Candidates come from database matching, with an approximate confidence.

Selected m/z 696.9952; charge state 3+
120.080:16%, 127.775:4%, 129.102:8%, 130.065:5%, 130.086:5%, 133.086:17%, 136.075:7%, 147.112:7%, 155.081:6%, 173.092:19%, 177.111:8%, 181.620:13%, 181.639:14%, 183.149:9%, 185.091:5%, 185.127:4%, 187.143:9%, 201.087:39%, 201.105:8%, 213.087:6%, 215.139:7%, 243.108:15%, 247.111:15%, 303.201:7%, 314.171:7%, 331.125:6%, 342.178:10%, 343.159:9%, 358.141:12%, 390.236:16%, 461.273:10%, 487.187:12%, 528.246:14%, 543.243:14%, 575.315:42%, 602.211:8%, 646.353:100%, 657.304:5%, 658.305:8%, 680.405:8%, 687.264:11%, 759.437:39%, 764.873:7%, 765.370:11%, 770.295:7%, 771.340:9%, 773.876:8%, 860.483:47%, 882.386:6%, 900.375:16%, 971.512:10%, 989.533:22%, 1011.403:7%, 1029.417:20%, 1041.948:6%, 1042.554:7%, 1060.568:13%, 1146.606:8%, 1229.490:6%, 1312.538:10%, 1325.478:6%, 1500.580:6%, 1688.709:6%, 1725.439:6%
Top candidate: AELNDPMEEAETIANASGVK
Match confidence: 99%
Modified residues: none
Calculated monoisotopic mass: 2087.9681 Da
Precursor error: -2.1 ppm
Share of listed intensity explained: 70%
Bond coverage: 15 of 19
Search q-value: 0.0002
Precursor neutral mass: 2087.964 Da
Cleavage: one end was not made by the enzyme
Fragment ions:
y1-H2O: 129.102
y1-NH3: 130.086
y1: 147.112
a2: 173.092
internal-DP-CO: 185.091
internal-IA: 185.127
internal-TI-CO: 187.143
b2: 201.087
internal-DP: 213.087
internal-TI: 215.139
y3: 303.201
b3: 314.171
internal-LND: 343.159
internal-PME: 358.141
y4: 390.236
y5: 461.273
internal-PMEE: 487.187
b5: 543.243
y6: 575.315
y7: 646.353
internal-PMEEAE: 687.264
y8: 759.437
y15-H2O++: 764.873
y15-NH3++: 765.370
b7: 771.340
y15++: 773.876
y9: 860.483
b8: 900.375
y10-H2O: 971.512
y10: 989.533
b9-H2O: 1011.403
b9: 1029.417
y11-H2O: 1042.554
y11: 1060.568
b11: 1229.490
b12-H2O: 1312.538

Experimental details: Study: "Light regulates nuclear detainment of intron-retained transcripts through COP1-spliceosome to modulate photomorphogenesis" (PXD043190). The sample was prepared from Arabidopsis thaliana. The sample: genotype: DCS2 overexpression (YFP tag); treatment: immunoprecipitation bait DCS2 (YFP tag). Proteins were cut into peptides with trypsin. Instrument: Orbitrap Fusion (fragmentation by HCD).